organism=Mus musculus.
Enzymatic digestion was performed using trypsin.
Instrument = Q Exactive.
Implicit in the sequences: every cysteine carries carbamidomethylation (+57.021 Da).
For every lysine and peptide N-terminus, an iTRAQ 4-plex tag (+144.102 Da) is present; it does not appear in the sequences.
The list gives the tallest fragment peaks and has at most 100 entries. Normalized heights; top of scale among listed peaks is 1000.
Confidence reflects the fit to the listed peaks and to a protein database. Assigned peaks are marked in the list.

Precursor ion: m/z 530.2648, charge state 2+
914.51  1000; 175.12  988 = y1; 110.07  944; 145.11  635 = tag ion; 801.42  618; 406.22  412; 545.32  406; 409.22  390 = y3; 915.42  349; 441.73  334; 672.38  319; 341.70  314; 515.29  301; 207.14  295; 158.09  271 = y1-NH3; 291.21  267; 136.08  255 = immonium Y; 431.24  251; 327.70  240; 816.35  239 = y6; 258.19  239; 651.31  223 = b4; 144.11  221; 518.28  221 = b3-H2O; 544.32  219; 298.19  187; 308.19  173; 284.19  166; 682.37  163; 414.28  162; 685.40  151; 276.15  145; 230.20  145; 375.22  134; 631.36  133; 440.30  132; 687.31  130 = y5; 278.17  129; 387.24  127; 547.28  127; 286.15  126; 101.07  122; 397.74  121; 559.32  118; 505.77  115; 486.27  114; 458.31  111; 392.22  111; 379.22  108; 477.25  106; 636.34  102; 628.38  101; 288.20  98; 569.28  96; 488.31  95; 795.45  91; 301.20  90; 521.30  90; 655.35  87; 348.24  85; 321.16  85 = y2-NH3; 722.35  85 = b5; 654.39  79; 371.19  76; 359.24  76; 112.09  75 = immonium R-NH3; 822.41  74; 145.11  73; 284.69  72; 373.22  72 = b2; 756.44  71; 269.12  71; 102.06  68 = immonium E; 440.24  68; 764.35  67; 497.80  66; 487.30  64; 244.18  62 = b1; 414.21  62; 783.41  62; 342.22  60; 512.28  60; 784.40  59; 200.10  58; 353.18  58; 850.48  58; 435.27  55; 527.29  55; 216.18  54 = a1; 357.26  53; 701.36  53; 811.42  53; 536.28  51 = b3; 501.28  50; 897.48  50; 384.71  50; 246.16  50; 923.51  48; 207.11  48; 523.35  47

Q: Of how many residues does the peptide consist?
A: 7 amino acid residues.

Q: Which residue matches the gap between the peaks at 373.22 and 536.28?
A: They sit 163.06 apart, and that matches tyrosine (Y) (residue mass 163.06).

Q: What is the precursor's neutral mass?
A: 1058.515 Da, which is the difference m/z − 1.00728 multiplied by 2.

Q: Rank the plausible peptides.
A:
1) VEYDAYR (confidence 99%)

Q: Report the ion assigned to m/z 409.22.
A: m/z: 409.22 | Ion: y3 | Description: the last 3 residues (AYR), charge 1+